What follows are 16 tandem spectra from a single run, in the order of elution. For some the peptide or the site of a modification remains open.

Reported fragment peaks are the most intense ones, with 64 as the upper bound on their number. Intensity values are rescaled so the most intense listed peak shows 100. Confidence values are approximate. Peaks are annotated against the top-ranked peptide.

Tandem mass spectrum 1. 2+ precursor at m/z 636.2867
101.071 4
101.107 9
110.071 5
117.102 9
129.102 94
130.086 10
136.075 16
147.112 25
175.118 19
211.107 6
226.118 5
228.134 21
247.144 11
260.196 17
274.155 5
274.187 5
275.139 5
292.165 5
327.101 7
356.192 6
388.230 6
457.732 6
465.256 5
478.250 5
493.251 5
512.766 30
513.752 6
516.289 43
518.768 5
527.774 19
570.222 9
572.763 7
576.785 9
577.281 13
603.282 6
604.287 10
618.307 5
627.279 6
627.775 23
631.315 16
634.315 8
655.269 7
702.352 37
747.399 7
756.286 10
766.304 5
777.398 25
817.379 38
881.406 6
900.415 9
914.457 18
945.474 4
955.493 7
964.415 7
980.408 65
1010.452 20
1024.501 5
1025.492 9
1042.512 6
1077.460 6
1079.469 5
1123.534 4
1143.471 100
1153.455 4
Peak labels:
175.118	y1
274.187	y2
388.230	y3
516.289	y4
631.315	y5
702.352	y6
817.379	y7
980.408	y8
1143.471	y9
292.165	b2
570.222	b4
756.286	b6
274.155	b2-H2O
275.139	b2-NH3
101.107	a1
627.279	parent-H2O²⁺
627.775	parent-NH3²⁺
327.101	int YM[Dioxidation]
101.071	Q immonium
136.075	Y immonium
Sequence: KYM[Dioxidation]DADQNVR
How sure: 0.90
Modified residues: dioxidation on M3 | Chemical formula: C51H82N16O20S | Share of listed intensity explained: 46%

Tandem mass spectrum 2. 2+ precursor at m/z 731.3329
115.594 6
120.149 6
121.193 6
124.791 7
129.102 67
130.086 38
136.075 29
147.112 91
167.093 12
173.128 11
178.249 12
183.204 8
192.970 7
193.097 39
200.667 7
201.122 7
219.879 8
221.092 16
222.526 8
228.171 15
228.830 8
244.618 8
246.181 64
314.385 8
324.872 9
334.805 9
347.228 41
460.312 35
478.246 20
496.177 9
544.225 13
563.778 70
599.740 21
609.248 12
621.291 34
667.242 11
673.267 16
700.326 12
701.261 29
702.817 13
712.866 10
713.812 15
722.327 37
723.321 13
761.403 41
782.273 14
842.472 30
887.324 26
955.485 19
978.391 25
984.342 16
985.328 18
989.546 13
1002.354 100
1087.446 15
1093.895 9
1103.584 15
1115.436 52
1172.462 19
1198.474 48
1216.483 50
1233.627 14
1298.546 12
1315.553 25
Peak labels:
147.112	y1
246.181	y2
347.228	y3
460.312	y4
761.403	y7
955.485	y8
478.246	y8²⁺
563.778	y10²⁺
621.291	y11²⁺
702.817	y12²⁺
221.092	b2
701.261	b6
887.324	b8
1002.354	b9
1115.436	b10
1216.483	b11
1315.553	b12
129.102	y1-H2O
130.086	y1-NH3
228.171	y2-H2O
984.342	b9-H2O
985.328	b9-NH3
1198.474	b11-H2O
599.740	b11-H2O²⁺
193.097	a2
673.267	a6
1087.446	a10
722.327	parent-H2O²⁺
173.128	int TV-CO
201.122	int TV
496.177	int H[Carbamidomethyl]GED
136.075	Y immonium
Sequence: GYDGNH[Carbamidomethyl]GEDITVK
How sure: 0.75
Close rivals: none of these, probability 0.25

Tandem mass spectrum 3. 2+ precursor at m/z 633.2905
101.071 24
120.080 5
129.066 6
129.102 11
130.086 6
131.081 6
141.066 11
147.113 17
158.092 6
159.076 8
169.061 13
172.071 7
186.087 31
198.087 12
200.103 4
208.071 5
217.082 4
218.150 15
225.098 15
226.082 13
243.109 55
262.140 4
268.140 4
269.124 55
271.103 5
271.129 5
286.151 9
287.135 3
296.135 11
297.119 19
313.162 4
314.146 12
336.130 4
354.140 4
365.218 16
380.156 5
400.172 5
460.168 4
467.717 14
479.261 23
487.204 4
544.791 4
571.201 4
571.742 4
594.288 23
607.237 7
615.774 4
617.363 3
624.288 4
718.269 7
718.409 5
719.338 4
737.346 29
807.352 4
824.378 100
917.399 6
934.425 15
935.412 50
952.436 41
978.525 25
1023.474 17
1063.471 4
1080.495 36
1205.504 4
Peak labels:
147.113	y1
218.150	y2
365.218	y3
479.261	y4
594.288	y5
737.346	y6
824.378	y7
952.436	y8
1023.474	y9
1080.495	y10
186.087	b2
243.109	b3
314.146	b4
129.102	y1-H2O
130.086	y1-NH3
719.338	y6-H2O
807.352	y7-NH3
934.425	y8-H2O
935.412	y8-NH3
467.717	y8-H2O²⁺
1063.471	y10-NH3
169.061	b2-NH3
225.098	b3-H2O
226.082	b3-NH3
296.135	b4-H2O
297.119	b4-NH3
158.092	a2
286.151	a4
624.288	parent-H2O²⁺
129.066	int GA
172.071	int NG
200.103	int AQ
269.124	int AQS-H2O
287.135	int AQS
460.168	int SE[Methyl]DN
101.071	Q immonium
120.080	F immonium
Sequence: ANGAQSE[Methyl]DNFAK
How sure: 0.90
Modified residues: methylation on E7 | Chemical formula: C52H80N16O21 | Share of listed intensity explained: 82%

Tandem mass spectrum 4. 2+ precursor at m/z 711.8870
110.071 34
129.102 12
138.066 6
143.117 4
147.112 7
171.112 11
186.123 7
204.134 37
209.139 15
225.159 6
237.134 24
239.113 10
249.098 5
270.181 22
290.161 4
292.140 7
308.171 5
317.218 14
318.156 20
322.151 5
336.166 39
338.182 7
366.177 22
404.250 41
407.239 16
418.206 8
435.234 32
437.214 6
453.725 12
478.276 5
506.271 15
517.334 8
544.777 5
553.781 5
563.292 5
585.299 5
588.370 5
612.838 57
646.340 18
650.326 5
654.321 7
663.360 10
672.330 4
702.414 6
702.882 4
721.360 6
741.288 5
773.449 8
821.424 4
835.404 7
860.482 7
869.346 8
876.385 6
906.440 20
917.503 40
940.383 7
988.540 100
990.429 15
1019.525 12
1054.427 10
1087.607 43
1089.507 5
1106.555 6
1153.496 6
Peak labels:
147.112	y1
204.134	y2
317.218	y3
404.250	y4
517.334	y5
588.370	y6
702.414	y7
773.449	y8
860.482	y9
917.503	y10
988.540	y11
1087.607	y12
612.838	y13²⁺
663.360	y14²⁺
336.166	b3
435.234	b4
506.271	b5
563.292	b6
650.326	b7
721.360	b8
835.404	b9
418.206	b9²⁺
906.440	b10
453.725	b10²⁺
1019.525	b11
1106.555	b12
553.781	b12²⁺
129.102	y1-H2O
186.123	y2-H2O
318.156	b3-H2O
544.777	b12-H2O²⁺
171.112	a2
308.171	a3
407.239	a4
478.276	a5
702.882	parent-H2O²⁺
209.139	int HV-CO
237.134	int HV
239.113	int TH
338.182	int THV
110.071	H immonium
Sequence: PTHVAGSANAISIGK
How sure: 0.99
Modified residues: none | Chemical formula: C61H103N19O20 | Share of listed intensity explained: 79%

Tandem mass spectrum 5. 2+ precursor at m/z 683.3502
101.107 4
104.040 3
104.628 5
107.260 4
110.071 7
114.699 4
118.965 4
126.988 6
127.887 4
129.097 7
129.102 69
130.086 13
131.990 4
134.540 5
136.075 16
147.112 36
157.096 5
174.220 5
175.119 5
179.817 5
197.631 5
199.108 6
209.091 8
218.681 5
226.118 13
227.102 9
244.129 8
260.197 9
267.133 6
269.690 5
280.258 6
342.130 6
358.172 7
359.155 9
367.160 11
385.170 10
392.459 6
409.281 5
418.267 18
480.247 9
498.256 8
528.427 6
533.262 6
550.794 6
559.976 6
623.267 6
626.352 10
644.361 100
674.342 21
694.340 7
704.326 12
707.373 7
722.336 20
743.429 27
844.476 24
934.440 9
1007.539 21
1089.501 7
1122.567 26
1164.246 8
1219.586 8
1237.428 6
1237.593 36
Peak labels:
147.112	y1
260.197	y2
418.267	y4
644.361	y6
743.429	y7
844.476	y8
1007.539	y9
1122.567	y10
1237.593	y11
244.129	b2
359.155	b3
623.267	b5
722.336	b6
1219.586	b11
129.102	y1-H2O
130.086	y1-NH3
626.352	y6-H2O
226.118	b2-H2O
227.102	b2-NH3
342.130	b3-NH3
704.326	b6-H2O
101.107	a1
694.340	a6
674.342	parent-H2O²⁺
385.170	int PEGT
498.256	int PEGTI
136.075	Y immonium
Sequence: KN[Deamidated]DYTVPEGTIK
How sure: 0.99
Modified residues: deamidation on N2 | Chemical formula: C60H96N14O22 | Share of listed intensity explained: 72% | From protein: Cell surface protein (CUC04_01265, A0A2G9IEI3) | Protein positions: 371-382

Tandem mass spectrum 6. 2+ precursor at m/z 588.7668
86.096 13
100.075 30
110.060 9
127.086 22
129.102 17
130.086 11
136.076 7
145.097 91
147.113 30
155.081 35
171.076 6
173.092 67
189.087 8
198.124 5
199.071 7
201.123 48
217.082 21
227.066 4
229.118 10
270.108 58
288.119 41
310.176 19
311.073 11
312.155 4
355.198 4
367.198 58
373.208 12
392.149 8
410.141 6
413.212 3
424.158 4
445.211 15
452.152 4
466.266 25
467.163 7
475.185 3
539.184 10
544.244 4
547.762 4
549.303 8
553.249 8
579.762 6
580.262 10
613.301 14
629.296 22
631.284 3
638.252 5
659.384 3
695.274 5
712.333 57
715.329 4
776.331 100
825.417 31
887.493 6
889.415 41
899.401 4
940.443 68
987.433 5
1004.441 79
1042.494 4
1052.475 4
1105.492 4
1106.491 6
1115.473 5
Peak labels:
147.113	y1
310.176	y2
367.198	y3
466.266	y4
629.296	y5
776.331	y6
889.415	y7
445.211	y7²⁺
1004.441	y8
1105.492	y9
553.249	y9²⁺
173.092	b2
288.119	b3
129.102	y1-H2O
130.086	y1-NH3
712.333	y6-CH4SO
825.417	y7-CH4SO
413.212	y7-CH4SO²⁺
940.443	y8-CH4SO
544.244	y9-H2O²⁺
155.081	b2-H2O
270.108	b3-H2O
145.097	a2
579.762	parent-H2O²⁺
189.087	int TD-CO
199.071	int TD-H2O
201.123	int DI-CO
217.082	int TD
229.118	int DI
311.073	int M[Oxidation]M[Dioxidation]
410.141	int M[Oxidation]M[Dioxidation]V
424.158	int IM[Oxidation]M[Dioxidation]
467.163	int M[Oxidation]M[Dioxidation]VG
539.184	int DIM[Oxidation]M[Dioxidation]
86.096	L/I immonium
136.076	Y immonium
Sequence: ATDIM[Oxidation]M[Dioxidation]VGYK
How sure: 0.90
Modified residues: oxidation on M5 and dioxidation on M6 | Chemical formula: C49H81N11O18S2 | Share of listed intensity explained: 84%

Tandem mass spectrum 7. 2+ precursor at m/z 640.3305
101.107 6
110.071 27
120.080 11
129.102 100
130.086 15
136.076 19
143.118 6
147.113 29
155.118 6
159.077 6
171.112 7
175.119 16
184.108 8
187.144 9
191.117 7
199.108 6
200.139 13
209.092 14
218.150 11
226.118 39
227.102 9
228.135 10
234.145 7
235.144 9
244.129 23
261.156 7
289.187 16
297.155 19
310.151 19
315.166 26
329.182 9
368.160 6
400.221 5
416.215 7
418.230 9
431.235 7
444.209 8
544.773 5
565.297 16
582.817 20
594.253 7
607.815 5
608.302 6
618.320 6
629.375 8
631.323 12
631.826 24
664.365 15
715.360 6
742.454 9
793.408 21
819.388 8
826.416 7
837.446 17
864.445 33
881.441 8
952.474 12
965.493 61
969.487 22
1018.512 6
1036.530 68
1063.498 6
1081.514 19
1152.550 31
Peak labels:
147.113	y1
218.150	y2
289.187	y3
418.230	y4
565.297	y5
664.365	y6
793.408	y7
864.445	y8
965.493	y9
1036.530	y10
582.817	y11²⁺
244.129	b2
315.166	b3
416.215	b4
715.360	b7
129.102	y1-H2O
130.086	y1-NH3
200.139	y2-H2O
400.221	y4-H2O
1018.512	y10-H2O
226.118	b2-H2O
227.102	b2-NH3
297.155	b3-H2O
631.323	parent-H2O²⁺
101.107	K immonium
120.080	F immonium
Sequence: DKATAEVFEAAK
How sure: 0.99
Modified residues: none | Chemical formula: C56H90N14O20 | Share of listed intensity explained: 59% | Cleavage: one end was not made by the enzyme

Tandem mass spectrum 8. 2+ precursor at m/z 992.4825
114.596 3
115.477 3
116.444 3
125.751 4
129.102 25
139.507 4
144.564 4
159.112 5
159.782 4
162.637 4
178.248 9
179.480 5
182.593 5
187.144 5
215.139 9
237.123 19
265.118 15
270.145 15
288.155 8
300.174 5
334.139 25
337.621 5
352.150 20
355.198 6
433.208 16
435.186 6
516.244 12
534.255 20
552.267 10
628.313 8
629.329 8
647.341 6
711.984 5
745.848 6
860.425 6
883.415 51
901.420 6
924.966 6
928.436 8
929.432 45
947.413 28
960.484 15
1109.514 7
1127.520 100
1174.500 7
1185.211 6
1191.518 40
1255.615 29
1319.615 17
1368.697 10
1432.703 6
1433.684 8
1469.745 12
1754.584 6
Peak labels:
1191.518	y9
1319.615	y10
1432.703	y11
860.425	y14²⁺
265.118	b2
352.150	b3
552.267	b5
1174.500	y9-NH3
334.139	b3-H2O
433.208	b4-H2O
534.255	b5-H2O
647.341	b6-H2O
237.123	a2
270.145	int SVT-H2O
288.155	int SVT
355.198	int KPE
Sequence: TYSVTIKPEWNVNNM[Dioxidation]R
How sure: 0.20
Close rivals: TYSVTIKPEW[Dioxidation]NVNNMR, probability 0.15; none of these, probability 0.65

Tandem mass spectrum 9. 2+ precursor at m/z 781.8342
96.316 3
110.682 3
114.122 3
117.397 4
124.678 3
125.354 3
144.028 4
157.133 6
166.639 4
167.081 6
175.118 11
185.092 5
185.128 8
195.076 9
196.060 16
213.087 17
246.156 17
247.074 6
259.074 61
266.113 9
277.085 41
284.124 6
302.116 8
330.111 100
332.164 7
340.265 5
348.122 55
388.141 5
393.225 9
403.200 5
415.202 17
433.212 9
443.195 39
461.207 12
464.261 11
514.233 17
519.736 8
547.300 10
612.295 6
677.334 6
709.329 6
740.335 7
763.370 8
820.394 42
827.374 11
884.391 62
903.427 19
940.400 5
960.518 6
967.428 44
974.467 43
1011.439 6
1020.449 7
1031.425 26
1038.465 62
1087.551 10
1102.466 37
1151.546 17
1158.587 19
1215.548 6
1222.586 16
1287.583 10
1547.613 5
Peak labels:
175.118	y1
246.156	y2
393.225	y3
464.261	y4
1031.425	y9
1102.466	y10
1215.548	y11
277.085	b2
348.122	b3
461.207	b4
213.087	b2-CH4SO
259.074	b2-H2O
284.124	b3-CH4SO
330.111	b3-H2O
443.195	b4-H2O
514.233	b5-H2O
433.212	a4
157.133	int AL-CO
185.128	int AL
332.164	int M[Oxidation]AL
403.200	int M[Oxidation]ALA
Sequence: EM[Oxidation]ALAM[Dioxidation]GSEMAFAR
How sure: 0.45
Close rivals: EM[Oxidation]ALAMGSEM[Dioxidation]AFAR, probability 0.40

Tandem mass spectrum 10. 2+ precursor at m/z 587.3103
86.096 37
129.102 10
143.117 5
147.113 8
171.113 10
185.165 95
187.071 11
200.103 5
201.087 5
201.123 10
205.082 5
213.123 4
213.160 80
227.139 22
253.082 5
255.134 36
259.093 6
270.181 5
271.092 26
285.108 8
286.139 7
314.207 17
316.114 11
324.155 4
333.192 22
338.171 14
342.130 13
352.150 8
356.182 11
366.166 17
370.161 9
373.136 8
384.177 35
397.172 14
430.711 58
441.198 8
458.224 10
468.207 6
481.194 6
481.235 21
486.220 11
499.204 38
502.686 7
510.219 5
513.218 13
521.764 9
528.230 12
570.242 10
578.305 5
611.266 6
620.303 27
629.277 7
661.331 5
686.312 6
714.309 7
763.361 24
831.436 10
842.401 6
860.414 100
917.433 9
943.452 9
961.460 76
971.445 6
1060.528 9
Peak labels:
147.113	y1
333.192	y2
620.303	y5
763.361	y6
860.414	y7
430.711	y7²⁺
961.460	y8
481.235	y8²⁺
1060.528	y9
213.160	b2
314.207	b3
129.102	y1-H2O
842.401	y7-H2O
943.452	y8-H2O
521.764	y9-H2O²⁺
185.165	a2
578.305	parent-H2O²⁺
201.087	int E[Methyl]G
201.123	int VT
528.230	int PE[Methyl]GTE
714.309	int PE[Methyl]GTEW
86.096	L/I immonium
Sequence: IVTPE[Methyl]GTEWK
How sure: 0.90
Modified residues: methylation on E5 | Chemical formula: C54H84N12O17 | Share of listed intensity explained: 58% | From protein: 50S ribosomal protein L7/L12 (CUB97_02415, A0A2M8MB88) | Protein positions: 230-239

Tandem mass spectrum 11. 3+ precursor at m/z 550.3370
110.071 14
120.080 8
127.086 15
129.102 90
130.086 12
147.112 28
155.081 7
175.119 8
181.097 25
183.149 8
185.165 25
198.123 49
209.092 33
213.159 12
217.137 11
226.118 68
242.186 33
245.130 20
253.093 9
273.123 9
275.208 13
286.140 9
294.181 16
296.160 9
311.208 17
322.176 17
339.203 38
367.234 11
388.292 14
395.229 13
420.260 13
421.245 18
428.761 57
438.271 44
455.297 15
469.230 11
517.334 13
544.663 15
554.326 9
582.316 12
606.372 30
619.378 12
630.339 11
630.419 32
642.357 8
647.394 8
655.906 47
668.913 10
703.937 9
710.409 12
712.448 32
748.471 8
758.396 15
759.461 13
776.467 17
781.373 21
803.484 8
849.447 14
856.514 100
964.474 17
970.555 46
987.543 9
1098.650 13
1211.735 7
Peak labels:
147.112	y1
275.208	y2
388.292	y3
517.334	y4
630.419	y5
759.461	y6
856.514	y7
428.761	y7²⁺
970.555	y8
1098.650	y9
1211.735	y10
606.372	y10²⁺
655.906	y11²⁺
712.448	y12²⁺
155.081	b1
226.118	b2
339.203	b3
438.271	b4
129.102	y1-H2O
130.086	y1-NH3
647.394	y11-NH3²⁺
703.937	y12-NH3²⁺
209.092	b2-NH3
322.176	b3-NH3
420.260	b4-H2O
421.245	b4-NH3
776.467	b7-NH3
127.086	a1
198.123	a2
311.208	a3
544.663	parent-NH3³⁺
185.165	int IV-CO
213.159	int IV
242.186	int LK
455.297	int VLKN
469.230	int PELE
582.316	int PELEL
710.409	int PELELK
Sequence: [Delta:H(2)C(2)]-QAIVLKNPELELKK
How sure: 0.80
Close rivals: none of these, probability 0.20

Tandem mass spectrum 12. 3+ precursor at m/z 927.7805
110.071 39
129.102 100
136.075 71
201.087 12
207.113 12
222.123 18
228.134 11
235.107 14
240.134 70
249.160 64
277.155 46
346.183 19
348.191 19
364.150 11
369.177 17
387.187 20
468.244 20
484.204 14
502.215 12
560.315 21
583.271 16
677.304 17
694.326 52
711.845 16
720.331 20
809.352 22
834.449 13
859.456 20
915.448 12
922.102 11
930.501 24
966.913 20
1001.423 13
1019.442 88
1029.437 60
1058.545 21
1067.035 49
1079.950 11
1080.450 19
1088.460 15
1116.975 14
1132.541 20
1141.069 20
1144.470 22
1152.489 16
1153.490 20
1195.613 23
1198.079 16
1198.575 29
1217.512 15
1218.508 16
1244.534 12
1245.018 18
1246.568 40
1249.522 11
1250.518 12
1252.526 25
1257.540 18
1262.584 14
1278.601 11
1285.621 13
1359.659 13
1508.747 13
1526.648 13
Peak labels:
468.244	y4
583.271	y5
720.331	y6
1019.442	y9
1246.568	y11
1359.659	y12
1198.079	y22²⁺
387.187	b3
502.215	b4
1285.621	b12
711.845	b13²⁺
129.102	y1-H2O
1001.423	y9-H2O
240.134	b2-H2O
369.177	b3-H2O
484.204	b4-H2O
922.102	parent-NH3³⁺
110.071	H immonium
136.075	Y immonium
1198.575	y22²⁺ iso1
Sequence: EKEN[Deamidated]GSVALELNHINLPSDHDSYAK
How sure: 0.85
Close rivals: none of these, probability 0.15
Modified residues: deamidation on N4 | Chemical formula: C119H185N33O44 | Share of listed intensity explained: 41%

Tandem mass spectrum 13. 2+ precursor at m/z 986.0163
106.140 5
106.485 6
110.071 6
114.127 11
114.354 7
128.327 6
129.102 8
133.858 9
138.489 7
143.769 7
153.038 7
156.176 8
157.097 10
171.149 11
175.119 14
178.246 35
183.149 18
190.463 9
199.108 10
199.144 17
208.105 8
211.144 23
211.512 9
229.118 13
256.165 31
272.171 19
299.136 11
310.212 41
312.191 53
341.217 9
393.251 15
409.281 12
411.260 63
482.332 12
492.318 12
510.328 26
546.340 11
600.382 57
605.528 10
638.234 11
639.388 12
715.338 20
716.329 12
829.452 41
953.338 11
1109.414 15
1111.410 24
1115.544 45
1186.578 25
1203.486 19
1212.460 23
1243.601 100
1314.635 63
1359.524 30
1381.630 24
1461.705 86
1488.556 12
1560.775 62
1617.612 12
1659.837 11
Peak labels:
175.119	y1
600.382	y6
829.452	y9
1115.544	y12
1186.578	y13
1243.601	y14
1314.635	y15
1461.705	y16
1560.775	y17
1659.837	y18
199.108	b2
312.191	b3
411.260	b4
510.328	b5
393.251	b4-H2O
492.318	b5-H2O
639.388	b6-H2O
482.332	a5
171.149	int VV-CO
183.149	int PI-CO
199.144	int VV
211.144	int PI
256.165	int ALA
310.212	int PIV
409.281	int PIVV
Sequence: TPIVVFAGAGNN[Deamidated]GGDALAVAR
How sure: 0.95
Modified residues: deamidation on N12 | Chemical formula: C86H139N25O28 | Share of listed intensity explained: 66%

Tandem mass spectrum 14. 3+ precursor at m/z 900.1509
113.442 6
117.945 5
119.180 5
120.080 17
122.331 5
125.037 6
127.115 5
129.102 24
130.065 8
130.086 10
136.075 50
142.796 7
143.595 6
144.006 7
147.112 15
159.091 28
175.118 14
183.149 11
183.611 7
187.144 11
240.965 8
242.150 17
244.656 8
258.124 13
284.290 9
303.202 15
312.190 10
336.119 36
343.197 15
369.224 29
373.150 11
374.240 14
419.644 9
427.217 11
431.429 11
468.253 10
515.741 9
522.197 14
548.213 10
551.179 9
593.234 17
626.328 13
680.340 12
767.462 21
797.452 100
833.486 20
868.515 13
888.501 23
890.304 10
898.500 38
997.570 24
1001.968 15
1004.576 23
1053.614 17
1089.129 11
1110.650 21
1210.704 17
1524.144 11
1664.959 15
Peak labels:
147.112	y1
303.202	y2
374.240	y3
797.452	y8
898.500	y9
997.570	y10
1110.650	y11
1664.959	y16
1053.614	y20²⁺
1089.129	y21²⁺
336.119	b3
522.197	b4
593.234	b5
129.102	y1-H2O
130.086	y1-NH3
888.501	y17-NH3²⁺
242.150	int IQ
258.124	int WA
312.190	int PLT
343.197	int TIQ
373.150	int DWA
427.217	int PLTD
136.075	Y immonium
159.091	W immonium
Sequence: YGDWAVTIQPLTDKLVTPPASAAK[Formyl]K
How sure: 0.40
Close rivals: none of these, probability 0.60

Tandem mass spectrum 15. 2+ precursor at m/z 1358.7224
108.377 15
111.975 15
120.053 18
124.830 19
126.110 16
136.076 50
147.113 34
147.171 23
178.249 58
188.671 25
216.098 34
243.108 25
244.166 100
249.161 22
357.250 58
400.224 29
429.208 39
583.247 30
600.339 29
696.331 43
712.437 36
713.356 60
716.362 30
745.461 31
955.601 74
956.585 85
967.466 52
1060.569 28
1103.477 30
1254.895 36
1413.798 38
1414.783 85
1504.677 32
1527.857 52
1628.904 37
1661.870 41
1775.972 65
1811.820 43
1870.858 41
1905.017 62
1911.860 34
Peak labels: none made
Sequence: unassigned

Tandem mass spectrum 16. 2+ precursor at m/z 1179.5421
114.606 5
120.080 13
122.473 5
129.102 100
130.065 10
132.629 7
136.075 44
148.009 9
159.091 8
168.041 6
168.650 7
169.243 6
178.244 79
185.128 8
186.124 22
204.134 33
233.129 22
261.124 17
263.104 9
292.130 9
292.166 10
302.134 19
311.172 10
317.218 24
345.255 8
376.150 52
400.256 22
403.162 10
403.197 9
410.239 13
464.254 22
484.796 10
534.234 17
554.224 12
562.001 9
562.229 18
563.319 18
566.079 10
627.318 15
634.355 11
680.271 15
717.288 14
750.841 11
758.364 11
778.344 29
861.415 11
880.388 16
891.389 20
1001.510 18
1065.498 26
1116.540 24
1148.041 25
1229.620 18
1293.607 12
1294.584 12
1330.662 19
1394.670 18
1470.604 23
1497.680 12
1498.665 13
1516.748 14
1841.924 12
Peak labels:
204.134	y2
317.218	y3
464.254	y4
627.318	y5
861.415	y7
1065.498	y9
1293.607	y11
1394.670	y12
403.197	b3
778.344	b6
1497.680	b12
129.102	y1-H2O
186.124	y2-H2O
400.256	y4-CH4SO
563.319	y5-CH4SO
634.355	y6-CH4SO
1001.510	y9-CH4SO
1116.540	y10-CH4SO
1229.620	y11-CH4SO
1330.662	y12-CH4SO
1516.748	y13-CH4SO
292.130	int GYA
376.150	int PYD
403.162	int DWT
562.229	int PYDW
120.080	F immonium
136.075	Y immonium
159.091	W immonium
Sequence: [Glu->pyro-Glu]-EYKPYDWTIDFGYAYM[Oxidation]IGK
How sure: 0.50
Close rivals: none of these, probability 0.50

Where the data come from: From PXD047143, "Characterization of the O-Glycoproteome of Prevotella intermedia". The sample was obtained from Prevotella intermedia ATCC 25611 = DSM 20706. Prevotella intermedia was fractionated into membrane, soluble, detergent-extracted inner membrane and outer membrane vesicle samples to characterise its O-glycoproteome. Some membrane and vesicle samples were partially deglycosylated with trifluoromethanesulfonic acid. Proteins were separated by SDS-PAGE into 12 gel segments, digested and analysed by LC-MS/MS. The sample: strain: ATCC 25611. The sample was digested using trypsin. Recorded on Orbitrap Fusion Lumos.